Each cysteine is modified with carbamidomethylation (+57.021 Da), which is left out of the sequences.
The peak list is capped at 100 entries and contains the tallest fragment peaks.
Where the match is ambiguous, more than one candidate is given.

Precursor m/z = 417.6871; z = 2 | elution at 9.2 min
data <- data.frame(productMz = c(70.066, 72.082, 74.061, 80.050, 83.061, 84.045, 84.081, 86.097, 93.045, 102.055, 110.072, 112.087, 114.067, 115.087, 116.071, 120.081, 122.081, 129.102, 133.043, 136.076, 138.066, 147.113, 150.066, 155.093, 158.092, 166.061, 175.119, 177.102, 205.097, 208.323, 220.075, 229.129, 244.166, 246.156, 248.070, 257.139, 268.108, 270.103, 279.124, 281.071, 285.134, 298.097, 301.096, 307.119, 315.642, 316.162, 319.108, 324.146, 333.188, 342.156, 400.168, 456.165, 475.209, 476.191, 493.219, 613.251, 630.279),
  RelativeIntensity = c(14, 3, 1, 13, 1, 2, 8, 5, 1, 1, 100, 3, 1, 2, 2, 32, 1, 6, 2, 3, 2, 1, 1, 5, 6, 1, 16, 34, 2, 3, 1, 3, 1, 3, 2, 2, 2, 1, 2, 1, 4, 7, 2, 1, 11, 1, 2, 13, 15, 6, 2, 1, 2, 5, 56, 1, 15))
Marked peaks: [(175.119, "y1"), (246.156, "y2"), (333.188, "y3"), (493.219, "y4"), (630.279, "y5"), (315.642, "y5++"), (205.097, "b2"), (342.156, "b3"), (158.092, "y1-NH3"), (229.129, "y2-NH3"), (316.162, "y3-NH3"), (475.209, "y4-H2O"), (476.191, "y4-NH3"), (613.251, "y5-NH3"), (324.146, "b3-H2O"), (177.102, "a2"), (220.075, "internal CS-CO"), (248.070, "internal CS"), (257.139, "internal FH-CO"), (270.103, "internal HC-CO"), (285.134, "internal FH"), (298.097, "internal HC"), (301.096, "internal CSA-H2O"), (319.108, "internal CSA"), (456.165, "internal HCSA"), (110.072, "Imm-H"), (112.087, "Imm-R-NH3"), (120.081, "Imm-F"), (133.043, "Imm-C(cam)")]
Assignment: GFHCSAR
Conf.: firm
Modified residues: only the fixed ones | Molecular formula: C34H51N13O10S | Theoretical neutral mass: 833.3603 Da | Precursor error: -0.7 ppm | Intensity explained: 80% | Backbone bonds with an ion: 5 of 6 | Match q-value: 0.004 | From protein: Progranulin (Grn, P28798) | Residues: 558-564 | Species: Mus musculus | Measured neutral mass: 833.360 Da | Termini: one end was not made by the enzyme | Order taken from the database: G1-F2

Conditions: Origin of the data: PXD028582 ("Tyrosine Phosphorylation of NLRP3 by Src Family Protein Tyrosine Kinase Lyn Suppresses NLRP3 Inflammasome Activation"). Taxonomy: Mus musculus. Proteins were digested with trypsin. Instrument used: Q Exactive HF.